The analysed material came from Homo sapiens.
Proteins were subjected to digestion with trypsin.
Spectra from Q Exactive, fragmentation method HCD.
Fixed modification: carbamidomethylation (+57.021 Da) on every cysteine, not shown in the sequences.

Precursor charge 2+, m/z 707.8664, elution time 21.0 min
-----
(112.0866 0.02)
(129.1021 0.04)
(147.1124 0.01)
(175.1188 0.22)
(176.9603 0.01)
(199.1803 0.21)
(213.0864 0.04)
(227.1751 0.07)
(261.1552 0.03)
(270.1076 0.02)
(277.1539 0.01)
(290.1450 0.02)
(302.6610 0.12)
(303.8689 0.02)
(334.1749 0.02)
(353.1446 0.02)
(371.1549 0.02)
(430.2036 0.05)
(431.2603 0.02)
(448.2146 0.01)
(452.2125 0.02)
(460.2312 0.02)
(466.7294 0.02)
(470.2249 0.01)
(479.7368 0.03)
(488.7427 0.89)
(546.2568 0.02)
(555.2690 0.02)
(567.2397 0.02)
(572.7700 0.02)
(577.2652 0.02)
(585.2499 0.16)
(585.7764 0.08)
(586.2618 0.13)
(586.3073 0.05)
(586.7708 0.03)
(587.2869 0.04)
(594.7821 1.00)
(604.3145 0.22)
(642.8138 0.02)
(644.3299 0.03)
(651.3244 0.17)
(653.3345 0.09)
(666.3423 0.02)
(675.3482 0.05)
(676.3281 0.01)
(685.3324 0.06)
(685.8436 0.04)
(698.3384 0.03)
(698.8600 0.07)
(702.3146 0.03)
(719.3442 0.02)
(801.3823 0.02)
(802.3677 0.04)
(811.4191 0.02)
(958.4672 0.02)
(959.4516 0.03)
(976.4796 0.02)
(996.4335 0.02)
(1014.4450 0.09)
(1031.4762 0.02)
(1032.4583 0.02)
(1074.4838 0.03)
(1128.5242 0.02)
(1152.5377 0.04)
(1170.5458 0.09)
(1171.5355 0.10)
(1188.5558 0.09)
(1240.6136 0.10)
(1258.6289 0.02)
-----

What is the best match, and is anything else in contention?
ILPDGTVDGTRDR (firm, 99%)

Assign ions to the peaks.
imm(R-NH3) (112.0866), y1 (175.1188), a2 (199.1803), int(PD) (213.0864), b2 (227.1751), int(PDG) (270.1076), y2 (290.1450), int(PDGT) (371.1549), int(DGTR) (430.2036), y8++ (460.2312), int(PDGTV) (470.2249), y9-H2O++ (479.7368), y9++ (488.7427), y10++ (546.2568), int(PDGTVD) (585.2499), y11-H2O++ (585.7764), y5-H2O (586.3073), y5-NH3 (587.2869), y11++ (594.7821), y5 (604.3145), y12-NH3++ (642.8138), y12++ (651.3244), precursor-H2O++ (698.8600), y6-NH3 (702.3146), y6 (719.3442), y7-NH3 (801.3823), b8 (811.4191), y9-H2O (958.4672), y9-NH3 (959.4516), y9 (976.4796), y10-NH3 (1074.4838), y11-H2O (1170.5458), y11-NH3 (1171.5355), y11 (1188.5558), b12 (1240.6136)